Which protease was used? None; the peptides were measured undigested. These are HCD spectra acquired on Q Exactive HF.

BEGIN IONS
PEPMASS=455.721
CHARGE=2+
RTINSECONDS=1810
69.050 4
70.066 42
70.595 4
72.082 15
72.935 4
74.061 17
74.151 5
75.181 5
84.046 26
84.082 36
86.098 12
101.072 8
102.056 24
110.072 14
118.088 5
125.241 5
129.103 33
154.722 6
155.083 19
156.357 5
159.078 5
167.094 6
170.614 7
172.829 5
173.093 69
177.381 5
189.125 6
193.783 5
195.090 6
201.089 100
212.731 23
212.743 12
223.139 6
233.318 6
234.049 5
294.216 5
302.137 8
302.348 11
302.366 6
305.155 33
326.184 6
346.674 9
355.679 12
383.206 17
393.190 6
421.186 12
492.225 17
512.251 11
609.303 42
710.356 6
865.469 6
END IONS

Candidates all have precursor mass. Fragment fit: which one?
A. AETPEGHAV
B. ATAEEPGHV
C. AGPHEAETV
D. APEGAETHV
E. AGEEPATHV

Answer: A

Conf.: very strong
Peaks accounted for:
201.089 → b2
173.093 → a2
70.066 → immonium P
609.303 → y6
305.155 → y6^2+
84.046 → immonium E-H2O
102.056 → immonium E
383.206 → y4
74.061 → immonium T
492.225 → internal PEGHA
72.082 → immonium V
110.072 → immonium H
355.679 → y7^2+
421.186 → internal PEGH
512.251 → y5
346.674 → y7-H2O^2+
302.137 → b3
326.184 → y3
195.090 → internal GH
189.125 → y2
710.356 → y7
167.094 → internal GH-CO
118.088 → y1